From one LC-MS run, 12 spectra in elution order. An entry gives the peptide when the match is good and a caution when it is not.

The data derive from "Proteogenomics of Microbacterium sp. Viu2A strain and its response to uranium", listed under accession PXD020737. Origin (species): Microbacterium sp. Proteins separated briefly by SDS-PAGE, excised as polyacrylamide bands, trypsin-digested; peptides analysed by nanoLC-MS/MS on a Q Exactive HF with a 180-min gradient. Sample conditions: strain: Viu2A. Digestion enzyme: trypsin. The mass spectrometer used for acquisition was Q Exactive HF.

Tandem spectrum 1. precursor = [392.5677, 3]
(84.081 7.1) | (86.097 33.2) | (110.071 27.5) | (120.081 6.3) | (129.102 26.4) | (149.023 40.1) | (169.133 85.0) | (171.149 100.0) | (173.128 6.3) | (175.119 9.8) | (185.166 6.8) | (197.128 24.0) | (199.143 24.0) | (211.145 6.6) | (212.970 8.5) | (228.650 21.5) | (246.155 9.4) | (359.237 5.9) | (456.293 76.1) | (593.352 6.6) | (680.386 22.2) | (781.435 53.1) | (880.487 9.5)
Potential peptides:
#1 VVPVTSHPLAR - 0.90
Chemical formula: C53H90N16O14; Precursor error: -0.8 ppm
Peak identities:
(84.081 7.1) = ? | (86.097 33.2) = imm. L/I | (110.071 27.5) = imm. H | (120.081 6.3) = ? | (129.102 26.4) = ? | (149.023 40.1) = ? | (169.133 85.0) = int VP-CO | (171.149 100.0) = a2 | (173.128 6.3) = ? | (175.119 9.8) = y1 | (185.166 6.8) = ? | (197.128 24.0) = int VP | (199.143 24.0) = b2 | (211.145 6.6) = int PL | (212.970 8.5) = ? | (228.650 21.5) = y4^2 | (246.155 9.4) = y2 | (359.237 5.9) = y3 | (456.293 76.1) = y4 | (593.352 6.6) = y5 | (680.386 22.2) = y6 | (781.435 53.1) = y7 | (880.487 9.5) = y8

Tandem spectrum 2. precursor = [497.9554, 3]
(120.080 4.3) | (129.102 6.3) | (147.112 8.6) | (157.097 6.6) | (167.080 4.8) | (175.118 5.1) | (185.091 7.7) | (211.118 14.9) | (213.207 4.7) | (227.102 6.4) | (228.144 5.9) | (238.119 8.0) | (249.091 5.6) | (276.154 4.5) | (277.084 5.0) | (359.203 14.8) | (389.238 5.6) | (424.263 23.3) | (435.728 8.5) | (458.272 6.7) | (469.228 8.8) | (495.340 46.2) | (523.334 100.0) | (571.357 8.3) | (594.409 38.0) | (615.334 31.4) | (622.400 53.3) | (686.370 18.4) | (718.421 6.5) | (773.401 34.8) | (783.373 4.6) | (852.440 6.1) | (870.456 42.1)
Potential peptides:
#1 ARPVVVPSAPELEK - 0.99
Chemical formula: C67H114N18O20; Precursor error: -0.9 ppm; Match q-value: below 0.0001
Peak identities:
(120.080 4.3) = ? | (129.102 6.3) = y1-H2O | (147.112 8.6) = y1 | (157.097 6.6) = int PS-CO | (167.080 4.8) = int PS-H2O | (175.118 5.1) = ? | (185.091 7.7) = int PS | (211.118 14.9) = b2-NH3 | (213.207 4.7) = ? | (227.102 6.4) = int PE | (228.144 5.9) = b2 | (238.119 8.0) = ? | (249.091 5.6) = ? | (276.154 4.5) = y2 | (277.084 5.0) = ? | (359.203 14.8) = ? | (389.238 5.6) = y3 | (424.263 23.3) = b4 | (435.728 8.5) = y8^2 | (458.272 6.7) = ? | (469.228 8.8) = int PELE | (495.340 46.2) = a5 | (523.334 100.0) = b5 | (571.357 8.3) = ? | (594.409 38.0) = a6 | (615.334 31.4) = y5 | (622.400 53.3) = b6 | (686.370 18.4) = y6 | (718.421 6.5) = ? | (773.401 34.8) = y7 | (783.373 4.6) = ? | (852.440 6.1) = y8-H2O | (870.456 42.1) = y8

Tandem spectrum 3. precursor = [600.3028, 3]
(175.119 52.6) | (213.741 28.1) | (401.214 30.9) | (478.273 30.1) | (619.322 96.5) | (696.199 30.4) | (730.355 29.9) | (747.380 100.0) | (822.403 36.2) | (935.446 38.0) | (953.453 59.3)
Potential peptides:
#1 VAAHVQDTMVQAFPER - 0.90
Chemical formula: C78H123N23O24S; Precursor error: +1.9 ppm; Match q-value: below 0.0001
Peak identities:
(175.119 52.6) = y1 | (213.741 28.1) = ? | (401.214 30.9) = y3 | (478.273 30.1) = b5 | (619.322 96.5) = y5 | (696.199 30.4) = ? | (730.355 29.9) = y6-NH3 | (747.380 100.0) = y6 | (822.403 36.2) = b8 | (935.446 38.0) = b9-H2O | (953.453 59.3) = b9

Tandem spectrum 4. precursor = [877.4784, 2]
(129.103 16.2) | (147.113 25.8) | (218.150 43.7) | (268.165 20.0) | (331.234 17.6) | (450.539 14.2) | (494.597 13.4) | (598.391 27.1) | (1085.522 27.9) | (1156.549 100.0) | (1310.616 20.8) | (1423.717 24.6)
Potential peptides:
#1 TVDLDRDNGVAPGIIAK - 0.90
Chemical formula: C75H128N22O26; Precursor error: +3.0 ppm; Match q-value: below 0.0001
Peak identities:
(129.103 16.2) = y1-H2O | (147.113 25.8) = y1 | (218.150 43.7) = y2 | (268.165 20.0) = int VAP | (331.234 17.6) = y3 | (450.539 14.2) = ? | (494.597 13.4) = ? | (598.391 27.1) = y6 | (1085.522 27.9) = b10 | (1156.549 100.0) = b11 | (1310.616 20.8) = ? | (1423.717 24.6) = b14

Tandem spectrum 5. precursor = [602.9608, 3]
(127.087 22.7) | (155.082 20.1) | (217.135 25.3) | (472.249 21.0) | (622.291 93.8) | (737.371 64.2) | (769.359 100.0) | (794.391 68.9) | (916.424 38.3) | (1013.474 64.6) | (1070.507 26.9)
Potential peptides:
#1 SLRDQHGPFFGEFGGR - 0.90
Chemical formula: C81H115N25O23; Precursor error: +0.4 ppm; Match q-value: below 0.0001
Peak identities:
(127.087 22.7) = int GP-CO | (155.082 20.1) = int GP | (217.135 25.3) = ? | (472.249 21.0) = b4 | (622.291 93.8) = y6 | (737.371 64.2) = b6 | (769.359 100.0) = y7 | (794.391 68.9) = b7 | (916.424 38.3) = y8 | (1013.474 64.6) = y9 | (1070.507 26.9) = y10

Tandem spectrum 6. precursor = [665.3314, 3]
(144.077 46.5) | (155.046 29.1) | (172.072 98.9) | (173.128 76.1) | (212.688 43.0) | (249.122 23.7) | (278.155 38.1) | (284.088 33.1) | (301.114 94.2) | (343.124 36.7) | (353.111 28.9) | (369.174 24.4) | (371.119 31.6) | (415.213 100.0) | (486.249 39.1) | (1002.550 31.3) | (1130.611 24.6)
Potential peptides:
#1 NGESIFTDQKQFLAHMK - 0.90
Chemical formula: C88H136N24O27S; Precursor error: -0.2 ppm; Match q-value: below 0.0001
Peak identities:
(144.077 46.5) = a2 | (155.046 29.1) = b2-NH3 | (172.072 98.9) = b2 | (173.128 76.1) = ? | (212.688 43.0) = ? | (249.122 23.7) = int FT | (278.155 38.1) = y2 | (284.088 33.1) = b3-NH3 | (301.114 94.2) = b3 | (343.124 36.7) = ? | (353.111 28.9) = ? | (369.174 24.4) = ? | (371.119 31.6) = b4-NH3 | (415.213 100.0) = y3 | (486.249 39.1) = y4 | (1002.550 31.3) = y8 | (1130.611 24.6) = y9

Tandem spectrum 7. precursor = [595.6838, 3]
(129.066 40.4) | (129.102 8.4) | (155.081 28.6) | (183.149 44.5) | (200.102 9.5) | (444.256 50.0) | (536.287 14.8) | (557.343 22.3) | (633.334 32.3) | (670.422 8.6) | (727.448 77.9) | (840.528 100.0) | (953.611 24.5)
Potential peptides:
#1 GAAPIGVEHILGILPATR - 0.90
Chemical formula: C81H137N23O22; Precursor error: -0.7 ppm; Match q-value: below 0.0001
Peak identities:
(129.066 40.4) = b2 | (129.102 8.4) = ? | (155.081 28.6) = ? | (183.149 44.5) = ? | (200.102 9.5) = b3 | (444.256 50.0) = y4 | (536.287 14.8) = ? | (557.343 22.3) = y5 | (633.334 32.3) = int PIGVEH | (670.422 8.6) = y6 | (727.448 77.9) = y7 | (840.528 100.0) = y8 | (953.611 24.5) = y9

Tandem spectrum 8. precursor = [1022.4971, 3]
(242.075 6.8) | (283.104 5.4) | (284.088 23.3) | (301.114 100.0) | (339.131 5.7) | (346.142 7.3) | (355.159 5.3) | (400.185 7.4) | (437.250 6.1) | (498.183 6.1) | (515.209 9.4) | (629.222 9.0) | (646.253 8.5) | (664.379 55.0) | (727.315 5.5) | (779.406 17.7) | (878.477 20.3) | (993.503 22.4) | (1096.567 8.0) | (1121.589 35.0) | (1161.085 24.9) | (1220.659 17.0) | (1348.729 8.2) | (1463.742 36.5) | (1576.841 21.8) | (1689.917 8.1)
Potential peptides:
#1 NGEVDMVETGSQELIDQVKDVDGAVVYR - 0.99
Chemical formula: C129H209N35O49S; Precursor error: +1.2 ppm; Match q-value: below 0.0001
Peak identities:
(242.075 6.8) = ? | (283.104 5.4) = b3-H2O | (284.088 23.3) = b3-NH3 | (301.114 100.0) = b3 | (339.131 5.7) = ? | (346.142 7.3) = int VDM | (355.159 5.3) = ? | (400.185 7.4) = b4 | (437.250 6.1) = y3 | (498.183 6.1) = b5-NH3 | (515.209 9.4) = b5 | (629.222 9.0) = b6-NH3 | (646.253 8.5) = b6 | (664.379 55.0) = y6 | (727.315 5.5) = b7-H2O | (779.406 17.7) = y7 | (878.477 20.3) = y8 | (993.503 22.4) = y9 | (1096.567 8.0) = y20^2 | (1121.589 35.0) = y10 | (1161.085 24.9) = y21^2 | (1220.659 17.0) = y11 | (1348.729 8.2) = y12 | (1463.742 36.5) = y13 | (1576.841 21.8) = y14 | (1689.917 8.1) = y15

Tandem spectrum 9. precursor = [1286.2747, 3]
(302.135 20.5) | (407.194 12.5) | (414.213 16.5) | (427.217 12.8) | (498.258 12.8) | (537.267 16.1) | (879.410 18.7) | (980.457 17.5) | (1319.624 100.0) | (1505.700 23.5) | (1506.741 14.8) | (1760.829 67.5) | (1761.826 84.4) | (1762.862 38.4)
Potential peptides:
#1 TLTEAGPLYTGLAQGDVDMYPSAWPELTHATYMEK - 0.60
#2 none of these - 0.40
Peak identities:
(302.135 20.5) = int TEA | (407.194 12.5) = y3 | (414.213 16.5) = ? | (427.217 12.8) = b4-H2O | (498.258 12.8) = b5-H2O | (537.267 16.1) = ? | (879.410 18.7) = y7 | (980.457 17.5) = y8 | (1319.624 100.0) = y11 | (1505.700 23.5) = y12 | (1506.741 14.8) = ? | (1760.829 67.5) = y15 | (1761.826 84.4) = y15 iso1 | (1762.862 38.4) = ?

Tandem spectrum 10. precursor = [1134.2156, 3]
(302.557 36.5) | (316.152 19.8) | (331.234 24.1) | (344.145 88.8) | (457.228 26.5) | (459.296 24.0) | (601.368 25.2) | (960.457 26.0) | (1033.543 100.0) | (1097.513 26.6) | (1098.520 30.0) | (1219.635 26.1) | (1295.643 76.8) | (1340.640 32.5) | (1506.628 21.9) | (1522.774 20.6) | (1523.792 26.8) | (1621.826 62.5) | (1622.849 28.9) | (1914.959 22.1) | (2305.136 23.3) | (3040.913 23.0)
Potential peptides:
#1 [Acetyl]-SDVLIDRPELDGLGVYEFGWHDEDAAGAIAK - 0.90
Chemical formula: C152H226N38O51; Precursor error: -0.3 ppm; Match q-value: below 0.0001
Peak identities:
(302.557 36.5) = ? | (316.152 19.8) = a3 | (331.234 24.1) = y3 | (344.145 88.8) = b3 | (457.228 26.5) = b4 | (459.296 24.0) = y5 | (601.368 25.2) = y7 | (960.457 26.0) = y10 | (1033.543 100.0) = ? | (1097.513 26.6) = y11 | (1098.520 30.0) = y11 iso1 | (1219.635 26.1) = ? | (1295.643 76.8) = b11 | (1340.640 32.5) = y13 | (1506.628 21.9) = ? | (1522.774 20.6) = b14 | (1523.792 26.8) = ? | (1621.826 62.5) = b15 | (1622.849 28.9) = ? | (1914.959 22.1) = ? | (2305.136 23.3) = ? | (3040.913 23.0) = ?

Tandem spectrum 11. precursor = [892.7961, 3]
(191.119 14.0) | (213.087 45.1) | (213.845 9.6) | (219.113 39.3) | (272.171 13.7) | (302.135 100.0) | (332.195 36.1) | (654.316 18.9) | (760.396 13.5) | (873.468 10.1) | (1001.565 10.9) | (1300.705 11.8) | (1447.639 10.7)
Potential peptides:
#1 FAILDETDSGLDVDALKIVSEGVNR - 0.90
Chemical formula: C116H190N30O42; Precursor error: +0.4 ppm; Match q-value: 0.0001
Peak identities:
(191.119 14.0) = a2 | (213.087 45.1) = ? | (213.845 9.6) = ? | (219.113 39.3) = b2 | (272.171 13.7) = ? | (302.135 100.0) = ? | (332.195 36.1) = b3 | (654.316 18.9) = ? | (760.396 13.5) = y7 | (873.468 10.1) = y8 | (1001.565 10.9) = y9 | (1300.705 11.8) = y12 | (1447.639 10.7) = ?

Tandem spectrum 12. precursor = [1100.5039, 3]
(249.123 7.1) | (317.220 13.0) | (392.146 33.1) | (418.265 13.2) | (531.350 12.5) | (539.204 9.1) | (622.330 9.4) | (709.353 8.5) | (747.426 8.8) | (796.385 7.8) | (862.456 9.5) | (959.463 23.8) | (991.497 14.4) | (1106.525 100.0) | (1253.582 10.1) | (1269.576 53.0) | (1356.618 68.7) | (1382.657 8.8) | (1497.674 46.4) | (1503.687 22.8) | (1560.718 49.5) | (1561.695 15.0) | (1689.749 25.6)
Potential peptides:
#1 LSNGHLSSYFFEDIEGFSYDEDSELTGLK - 0.99
Chemical formula: C148H211N33O53; Precursor error: +2.1 ppm; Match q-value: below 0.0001
Peak identities:
(249.123 7.1) = ? | (317.220 13.0) = y3 | (392.146 33.1) = int FED | (418.265 13.2) = y4 | (531.350 12.5) = y5 | (539.204 9.1) = ? | (622.330 9.4) = b6 | (709.353 8.5) = b7 | (747.426 8.8) = y7 | (796.385 7.8) = b8 | (862.456 9.5) = y8 | (959.463 23.8) = b9 | (991.497 14.4) = y9 | (1106.525 100.0) = b10 | (1253.582 10.1) = b11 | (1269.576 53.0) = y11 | (1356.618 68.7) = y12 | (1382.657 8.8) = b12 | (1497.674 46.4) = b13 | (1503.687 22.8) = y13 | (1560.718 49.5) = y14 | (1561.695 15.0) = ? | (1689.749 25.6) = y15